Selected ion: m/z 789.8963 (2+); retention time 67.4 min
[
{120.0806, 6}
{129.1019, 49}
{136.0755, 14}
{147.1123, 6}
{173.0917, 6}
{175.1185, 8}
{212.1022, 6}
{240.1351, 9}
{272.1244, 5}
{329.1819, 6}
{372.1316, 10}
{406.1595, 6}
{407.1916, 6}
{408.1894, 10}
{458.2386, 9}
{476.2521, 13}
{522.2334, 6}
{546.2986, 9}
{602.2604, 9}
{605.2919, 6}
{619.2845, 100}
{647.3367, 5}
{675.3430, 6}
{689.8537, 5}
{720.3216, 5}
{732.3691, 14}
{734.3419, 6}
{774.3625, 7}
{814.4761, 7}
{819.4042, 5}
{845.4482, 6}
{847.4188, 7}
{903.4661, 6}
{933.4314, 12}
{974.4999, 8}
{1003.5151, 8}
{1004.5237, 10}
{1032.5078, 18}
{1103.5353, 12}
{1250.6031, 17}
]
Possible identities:
1. AEKFEEIIPNC(cam)TK (99%)
Precursor error: +1.3 ppm | Share of listed intensity explained: 70% | Bonds covered: 10 of 12 | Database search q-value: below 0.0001 | From protein: TOM70 (MEDL_47691, A0A8S3TN41) | Organism: Mytilus edulis | Precursor neutral mass: 1577.778 Da | Order not shown by the fragments: A1-E2, C11-T12
Assignments:
immonium F 120.0806
y1-H2O 129.1019
y1 147.1123
a2 173.0917
internal-PN 212.1022
b3 329.1819
internal-PNC(cam) 372.1316
internal-FEE 406.1595
y3 408.1894
b4-H2O 458.2386
b4 476.2521
y4 522.2334
y5-NH3 602.2604
b5 605.2919
y5 619.2845
y11++ 689.8537
y6 732.3691
b6 734.3419
y7 845.4482
b7 847.4188
y8 974.4999
y9 1103.5353
y10 1250.6031

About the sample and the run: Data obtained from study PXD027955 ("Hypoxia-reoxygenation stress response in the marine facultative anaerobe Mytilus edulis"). The sample is from Mytilus edulis. Recorded for this sample: material: digestive gland mitochondria; extract: phosphoprotein enrichment; treatment: hypoxia-reoxygenation (10 min anoxia, 15 min reoxygenation). Digestion enzyme: trypsin. Analysis was carried out on Q Exactive.